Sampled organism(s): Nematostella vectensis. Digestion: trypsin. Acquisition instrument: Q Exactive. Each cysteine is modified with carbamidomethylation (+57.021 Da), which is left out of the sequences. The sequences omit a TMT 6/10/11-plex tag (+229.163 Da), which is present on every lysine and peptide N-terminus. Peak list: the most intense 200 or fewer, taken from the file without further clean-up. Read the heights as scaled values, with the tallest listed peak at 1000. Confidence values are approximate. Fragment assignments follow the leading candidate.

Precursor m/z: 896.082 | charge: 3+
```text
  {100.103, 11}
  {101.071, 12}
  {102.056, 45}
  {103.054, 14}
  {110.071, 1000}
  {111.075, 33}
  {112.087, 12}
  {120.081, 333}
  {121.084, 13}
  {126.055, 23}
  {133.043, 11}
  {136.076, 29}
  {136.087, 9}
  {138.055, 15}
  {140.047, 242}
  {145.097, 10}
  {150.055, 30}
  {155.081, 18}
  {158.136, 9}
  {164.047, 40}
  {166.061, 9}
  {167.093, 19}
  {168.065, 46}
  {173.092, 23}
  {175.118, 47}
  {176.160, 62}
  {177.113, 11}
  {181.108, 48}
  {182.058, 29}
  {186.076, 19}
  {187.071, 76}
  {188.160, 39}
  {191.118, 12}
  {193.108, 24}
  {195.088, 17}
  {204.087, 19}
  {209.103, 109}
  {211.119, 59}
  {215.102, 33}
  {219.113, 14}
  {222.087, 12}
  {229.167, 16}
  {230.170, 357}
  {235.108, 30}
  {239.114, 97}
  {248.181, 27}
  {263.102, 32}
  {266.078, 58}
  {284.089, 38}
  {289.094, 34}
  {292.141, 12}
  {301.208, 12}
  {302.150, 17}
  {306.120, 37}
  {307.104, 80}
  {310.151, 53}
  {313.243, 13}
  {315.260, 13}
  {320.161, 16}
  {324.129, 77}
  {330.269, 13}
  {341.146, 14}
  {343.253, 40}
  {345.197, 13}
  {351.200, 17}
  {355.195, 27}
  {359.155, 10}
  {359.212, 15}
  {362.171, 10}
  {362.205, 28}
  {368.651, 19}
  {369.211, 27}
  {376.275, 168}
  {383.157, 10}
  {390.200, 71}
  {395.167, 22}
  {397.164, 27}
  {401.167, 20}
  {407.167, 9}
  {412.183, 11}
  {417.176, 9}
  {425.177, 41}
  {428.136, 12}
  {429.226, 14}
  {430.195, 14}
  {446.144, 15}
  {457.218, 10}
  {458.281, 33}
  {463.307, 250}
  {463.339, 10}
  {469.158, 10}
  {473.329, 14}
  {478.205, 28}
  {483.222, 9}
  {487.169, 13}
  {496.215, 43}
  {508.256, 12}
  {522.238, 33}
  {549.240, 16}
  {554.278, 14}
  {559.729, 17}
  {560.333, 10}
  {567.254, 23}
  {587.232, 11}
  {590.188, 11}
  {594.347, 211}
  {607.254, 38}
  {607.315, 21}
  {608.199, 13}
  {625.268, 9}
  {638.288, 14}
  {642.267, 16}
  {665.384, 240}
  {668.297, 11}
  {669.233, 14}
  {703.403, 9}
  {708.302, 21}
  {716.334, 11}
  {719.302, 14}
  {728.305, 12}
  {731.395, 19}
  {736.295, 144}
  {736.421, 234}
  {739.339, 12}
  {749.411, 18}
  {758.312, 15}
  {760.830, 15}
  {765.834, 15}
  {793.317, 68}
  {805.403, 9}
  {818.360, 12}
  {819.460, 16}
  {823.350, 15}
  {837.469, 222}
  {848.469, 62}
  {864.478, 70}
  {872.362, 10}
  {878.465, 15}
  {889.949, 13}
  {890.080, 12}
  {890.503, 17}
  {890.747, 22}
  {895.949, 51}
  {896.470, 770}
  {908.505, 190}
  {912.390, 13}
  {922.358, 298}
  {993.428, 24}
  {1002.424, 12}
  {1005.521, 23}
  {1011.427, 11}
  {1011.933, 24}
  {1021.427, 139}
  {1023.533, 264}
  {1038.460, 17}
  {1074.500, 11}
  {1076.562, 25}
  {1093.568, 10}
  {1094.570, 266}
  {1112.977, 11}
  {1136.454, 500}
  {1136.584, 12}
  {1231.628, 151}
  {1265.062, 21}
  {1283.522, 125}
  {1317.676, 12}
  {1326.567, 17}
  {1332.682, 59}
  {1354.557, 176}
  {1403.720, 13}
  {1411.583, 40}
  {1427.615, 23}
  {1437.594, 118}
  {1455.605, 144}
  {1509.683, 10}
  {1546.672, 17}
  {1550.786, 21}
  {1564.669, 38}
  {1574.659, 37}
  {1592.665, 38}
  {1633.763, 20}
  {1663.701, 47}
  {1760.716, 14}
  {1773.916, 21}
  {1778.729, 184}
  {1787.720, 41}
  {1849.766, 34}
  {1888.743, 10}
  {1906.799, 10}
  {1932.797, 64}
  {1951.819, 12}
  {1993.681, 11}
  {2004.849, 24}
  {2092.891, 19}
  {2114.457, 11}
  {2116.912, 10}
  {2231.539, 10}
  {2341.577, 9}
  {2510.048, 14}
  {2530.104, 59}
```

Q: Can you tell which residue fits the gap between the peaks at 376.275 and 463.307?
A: Delta = 87.032; match: serine (S) (residue mass 87.032).

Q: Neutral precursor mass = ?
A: Multiplying (m/z − 1.00728) by 3 gives a neutral mass of 2685.224 Da.

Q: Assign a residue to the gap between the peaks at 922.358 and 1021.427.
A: The difference is 99.069, which corresponds to valine (V), residue mass 99.068.

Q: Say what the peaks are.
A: 376.28 -> y1 +K; 463.31 -> y2 +S; 594.35 -> y3 +M; 665.38 -> y4 +A; 736.42 -> y5 +A; 837.47 -> y6 +T; 908.51 -> y7 +A; 1023.53 -> y8 +D; 1094.57 -> y9 +A; 1231.63 -> y10 +H; 1332.68 -> y11 +T; 1403.72 -> y12 +A; 1550.79 -> y13 +F; 390.20 -> b1 +C; 607.25 -> b3 +CG; 736.30 -> b4 +E; 793.32 -> b5 +G; 922.36 -> b6 +E; 1021.43 -> b7 +V; 1136.45 -> b8 +D; 1283.52 -> b9 +F; 1354.56 -> b10 +A; 1455.61 -> b11 +T; 1592.67 -> b12 +H; 1663.70 -> b13 +A; 1778.73 -> b14 +D; 1849.77 -> b15 +A; 1011.43 -> b17++ +TA; 2092.89 -> b18 +A; 819.46 -> y6-H2O; 890.50 -> y7-H2O; 1005.52 -> y8-H2O; 1076.56 -> y9-H2O; 607.32 -> y10-H2O++; 1437.59 -> b11-H2O; 1574.66 -> b12-H2O; 823.35 -> b13-H2O++; 1760.72 -> b14-H2O; 1932.80 -> b16-H2O; 1002.42 -> b17-H2O++; 362.21 -> a1; 522.24 -> a2; 708.30 -> a4; 993.43 -> a7; 1326.57 -> a10; 1427.62 -> a11; 1564.67 -> a12; 890.08 -> parent-H2O+++; 145.10 -> internal AT-CO; 155.08 -> internal AT-H2O; 173.09 -> internal AT; 181.11 -> internal HA-CO; 187.07 -> internal GE; 191.12 -> internal FA-CO; 209.10 -> internal HA; 211.12 -> internal TH-CO; 215.10 -> internal VD; 219.11 -> internal FA; 235.11 -> internal DF-CO; 239.11 -> internal TH; 263.10 -> internal DF; 292.14 -> internal ATH-H2O; 302.15 -> internal FAT-H2O; 310.15 -> internal ATH; 320.16 -> internal FAT; 324.13 -> internal HAD; 359.16 -> internal ADAT; 362.17 -> internal VDF; 395.17 -> internal HADA; 401.17 -> internal GEVD; 425.18 -> internal THAD; 457.22 -> internal FATH; 102.06 -> imm. E; 110.07 -> imm. H; 120.08 -> imm. F; 133.04 -> imm. C(cam); 230.17 -> tag ion; 111.08 -> imm. H 13C; 121.08 -> imm. F 13C; 1011.93 -> b17++ 13C

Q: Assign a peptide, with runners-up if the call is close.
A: CCGEGEVDFATHADATAAMSK (almost certain, 99%)

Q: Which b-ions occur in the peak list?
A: b1, b3, b4, b5, b6, b7, b8, b9, b10, b11, b12, b13, b14, b15, b17 and b18.

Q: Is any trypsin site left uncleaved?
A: Count: 0.

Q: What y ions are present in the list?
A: y1, y2, y3, y4, y5, y6, y7, y8, y9, y10, y11, y12 and y13.